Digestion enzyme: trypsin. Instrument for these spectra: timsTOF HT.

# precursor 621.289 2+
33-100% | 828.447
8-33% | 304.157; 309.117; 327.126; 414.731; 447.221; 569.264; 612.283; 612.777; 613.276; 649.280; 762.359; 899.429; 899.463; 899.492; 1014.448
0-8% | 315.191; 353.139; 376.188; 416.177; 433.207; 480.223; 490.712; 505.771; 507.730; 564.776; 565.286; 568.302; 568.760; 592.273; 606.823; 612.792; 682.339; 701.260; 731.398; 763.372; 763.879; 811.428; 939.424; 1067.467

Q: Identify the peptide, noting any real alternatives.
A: NIDHLTDEER [99%]

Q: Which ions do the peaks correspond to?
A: y2 (304.157) | y3-NH3 (416.177) | y3 (433.207) | b4 (480.223) | y8++ (507.730) | precursor-H2O++ (612.283) | precursor-NH3++ (612.777) | precursor-NH3++ isotope (613.276) | y5 (649.280) | y6 (762.359) | y7 (899.429) | y8 (1014.448) | b9 (1067.467)

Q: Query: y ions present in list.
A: y2, y3, y5, y6, y7 and y8.

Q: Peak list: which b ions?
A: b4 and b9.

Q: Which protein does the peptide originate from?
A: Glutamine synthetase (NEF87_001499, A0ABY6HRL2), residues 354 to 363.